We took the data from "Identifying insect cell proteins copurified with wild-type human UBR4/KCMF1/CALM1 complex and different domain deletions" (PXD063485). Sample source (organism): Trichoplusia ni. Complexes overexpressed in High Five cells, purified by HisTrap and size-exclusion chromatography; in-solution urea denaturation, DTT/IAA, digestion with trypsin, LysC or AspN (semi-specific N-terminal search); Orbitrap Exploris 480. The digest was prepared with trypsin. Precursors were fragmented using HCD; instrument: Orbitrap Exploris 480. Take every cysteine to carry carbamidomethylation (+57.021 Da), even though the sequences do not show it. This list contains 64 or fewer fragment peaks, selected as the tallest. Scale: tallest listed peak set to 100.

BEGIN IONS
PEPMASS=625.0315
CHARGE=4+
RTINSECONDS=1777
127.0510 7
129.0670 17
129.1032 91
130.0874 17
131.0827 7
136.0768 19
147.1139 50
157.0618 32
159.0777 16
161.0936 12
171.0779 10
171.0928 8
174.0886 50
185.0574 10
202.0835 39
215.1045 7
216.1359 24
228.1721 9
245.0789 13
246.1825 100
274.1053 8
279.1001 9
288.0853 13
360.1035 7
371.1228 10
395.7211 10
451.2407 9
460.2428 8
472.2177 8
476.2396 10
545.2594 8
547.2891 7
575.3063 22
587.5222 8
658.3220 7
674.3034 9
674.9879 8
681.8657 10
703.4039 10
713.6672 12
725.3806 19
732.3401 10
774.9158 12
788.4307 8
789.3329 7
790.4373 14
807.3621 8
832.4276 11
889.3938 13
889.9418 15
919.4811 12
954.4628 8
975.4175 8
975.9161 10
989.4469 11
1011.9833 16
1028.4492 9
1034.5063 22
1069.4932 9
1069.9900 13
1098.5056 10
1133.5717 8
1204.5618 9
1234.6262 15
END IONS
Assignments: 147.11 = y1 +K, 246.18 = y2 +V, 476.24 = y4 +DD, 575.31 = y5 +V, 703.40 = y6 +K, 790.44 = y7 +S, 395.72 = y7++, 919.48 = y8 +E, 460.24 = y8++, 1034.51 = y9 +D, 1133.57 = y10 +V, 1234.63 = y11 +T, 681.87 = y12++ +K, 725.38 = y13++ +S, 774.92 = y14++ +V, 832.43 = y15++ +D, 889.94 = y16++ +D, 954.46 = y17++ +E, 1011.98 = y18++ +D, 674.99 = y18+++, 1069.49 = y19++ +D, 732.34 = y20+++ +G, 202.08 = b2 +NS, 129.10 = y1-H2O, 130.09 = y1-NH3, 228.17 = y2-H2O, 451.24 = y8-H2O++, 185.06 = b2-NH3, 174.09 = a2, 131.08 = int. TG-CO, 159.08 = int. TG, 215.10 = int. DV, 216.14 = int. SK, 245.08 = int. DE, 274.11 = int. TGD, 288.09 = int. GDD, 360.10 = int. DDE, 1069.99 = y19++ isotope
Assignment: NSTGDDEDDVSKTVDESKVDDVK, 99%
Molecular formula: C99H161N27O48 | Monoisotopic mass: 2496.0987 Da | Precursor mass error: -0.7 ppm | Explained intensity: 72% | Bonds covered: 20 of 22 | Species: Trichoplusia ni | Observed mass: 2496.097 Da | Residues the ladder does not order: N1-S2